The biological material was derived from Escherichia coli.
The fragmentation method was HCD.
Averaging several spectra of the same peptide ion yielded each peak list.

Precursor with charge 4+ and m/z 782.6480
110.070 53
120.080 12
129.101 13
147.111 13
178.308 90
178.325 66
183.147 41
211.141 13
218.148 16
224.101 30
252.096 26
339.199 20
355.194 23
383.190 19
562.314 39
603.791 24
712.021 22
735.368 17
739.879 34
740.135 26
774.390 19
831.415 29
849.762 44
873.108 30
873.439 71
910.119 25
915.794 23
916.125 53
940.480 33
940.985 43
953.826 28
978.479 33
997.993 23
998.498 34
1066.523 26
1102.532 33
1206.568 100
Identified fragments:
* 147.111 = y1
* 218.148 = y2
* 562.314 = y6
* 774.390 = y8
* 831.415 = y9
* 978.479 = y10
* 1206.568 = y12
* 603.791 = y12(2+)
* 940.480 = y19(2+)
* 997.993 = y20(2+)
* 1066.523 = y21(2+)
* 873.108 = y26(3+)
* 915.794 = y27(3+)
* 383.190 = b4
* 129.101 = y1-18
* 252.096 = b3-18
* 355.194 = a4
* 183.147 = internal PL-28
* 211.141 = internal PL
* 339.199 = internal PLQ
* 110.070 = H immonium
* 120.080 = F immonium
* 873.439 = y26(3+)+i
* 916.125 = y27(3+)+i
* 940.985 = y19(2+)+i
* 998.498 = y20(2+)+i
Candidate: N[Deamidated]GPLQAMLVAHDGPVLGLHPMFGPDSGSLAK
Match probability: 90%
Alternative assignments: nothing close
Modifications: deamidation on N1
Explained intensity: 67%
Protein match: T-protein (tyrA, P07023)
Residues: 179-209
Stretches of unproven order: N1-L4, A6-A10, G13-H19, P20-M21, P24-D25, S26-L29